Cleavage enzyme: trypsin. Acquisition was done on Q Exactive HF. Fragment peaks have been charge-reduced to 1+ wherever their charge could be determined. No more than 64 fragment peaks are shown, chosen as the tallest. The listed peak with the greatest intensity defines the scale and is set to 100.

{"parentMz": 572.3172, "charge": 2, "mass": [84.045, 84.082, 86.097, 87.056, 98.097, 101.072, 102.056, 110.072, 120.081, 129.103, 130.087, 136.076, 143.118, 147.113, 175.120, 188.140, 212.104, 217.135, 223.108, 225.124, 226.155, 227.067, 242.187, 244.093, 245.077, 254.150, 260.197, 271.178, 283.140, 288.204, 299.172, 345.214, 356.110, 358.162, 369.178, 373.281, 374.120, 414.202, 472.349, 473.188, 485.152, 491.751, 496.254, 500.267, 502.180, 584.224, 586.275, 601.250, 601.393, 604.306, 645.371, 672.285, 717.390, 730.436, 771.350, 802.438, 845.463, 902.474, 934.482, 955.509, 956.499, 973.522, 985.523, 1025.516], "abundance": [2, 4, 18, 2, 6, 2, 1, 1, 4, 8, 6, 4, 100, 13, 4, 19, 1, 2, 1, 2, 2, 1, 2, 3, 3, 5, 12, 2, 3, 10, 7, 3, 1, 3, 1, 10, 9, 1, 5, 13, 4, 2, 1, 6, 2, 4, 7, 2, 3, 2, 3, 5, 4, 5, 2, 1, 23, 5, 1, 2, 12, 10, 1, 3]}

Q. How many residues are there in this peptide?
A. Residues: 9.

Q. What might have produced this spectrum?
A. (+57.02)-LQDEEVILK, probability 0.90

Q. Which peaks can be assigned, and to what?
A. 147.113 is y1+; 260.197 is y2+; 373.281 is y3+; 472.349 is y4+; 601.393 is y5+; 730.436 is y6+; 845.463 is y7+; 973.522 is y8+; 299.172 is b2+; 414.202 is b3+; 672.285 is b5+; 771.350 is b6+; 129.103 is y1-H2O+; 130.087 is y1-NH3+; 242.187 is y2-H2O+; 955.509 is y8-H2O+; 956.499 is y8-NH3+; 143.118 is a1+; 271.178 is a2+; 227.067 is DE-H2O internal; 244.093 is QD internal; 245.077 is DE internal; 356.110 is DEE-H2O internal; 358.162 is EEV internal; 374.120 is DEE internal; 473.188 is DEEV internal; 502.180 is QDEE internal; 84.045 is imm(E-H2O); 84.082 is imm(K-NH3); 86.097 is imm(L/I); 101.072 is imm(Q); 102.056 is imm(E)

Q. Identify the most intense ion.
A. m/z 143.118 is identified as a1+, representing the first residue (L), charge 1+, minus CO.